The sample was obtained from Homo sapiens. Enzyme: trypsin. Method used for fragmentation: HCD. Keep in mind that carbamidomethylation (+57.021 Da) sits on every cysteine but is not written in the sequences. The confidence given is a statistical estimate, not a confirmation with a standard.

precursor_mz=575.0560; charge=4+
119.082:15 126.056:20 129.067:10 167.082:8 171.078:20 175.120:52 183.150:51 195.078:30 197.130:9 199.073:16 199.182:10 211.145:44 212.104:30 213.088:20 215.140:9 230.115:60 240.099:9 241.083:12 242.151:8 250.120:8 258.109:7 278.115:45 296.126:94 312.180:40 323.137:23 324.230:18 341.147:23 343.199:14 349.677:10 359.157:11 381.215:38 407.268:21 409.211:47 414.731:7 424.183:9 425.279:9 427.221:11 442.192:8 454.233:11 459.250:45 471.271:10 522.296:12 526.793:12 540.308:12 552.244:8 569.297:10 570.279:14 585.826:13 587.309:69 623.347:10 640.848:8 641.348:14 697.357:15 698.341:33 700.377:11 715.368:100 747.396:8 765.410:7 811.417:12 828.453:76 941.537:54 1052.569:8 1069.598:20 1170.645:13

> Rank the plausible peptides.
ESPLLTQETQTQLLQQFHR - 99%

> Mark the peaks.
y1: 175.120
int(PL-CO): 183.150
int(LT-H2O): 197.130
b2-H2O: 199.073
int(PL): 211.145
int(TQ-H2O): 212.104
int(LT): 215.140
int(TQ): 230.115
int(QE-H2O): 240.099
int(QL): 242.151
int(QE): 258.109
b3-H2O: 296.126
y2: 312.180
int(PLL): 324.230
int(TQE-H2O): 341.147
int(LTQ): 343.199
y5-NH3++: 349.677
int(TQE): 359.157
b4-H2O: 409.211
y6++: 414.731
int(PLLT): 425.279
b4: 427.221
y3: 459.250
y7++: 471.271
b5-H2O: 522.296
y8-NH3++: 526.793
b5: 540.308
y4-H2O: 569.297
y4-NH3: 570.279
y9++: 585.826
y4: 587.309
b6-H2O: 623.347
y10-H2O++: 640.848
b6: 641.348
y5-NH3: 698.341
y11++: 700.377
y5: 715.368
y6: 828.453
y7: 941.537
y8-NH3: 1052.569
y8: 1069.598
y9: 1170.645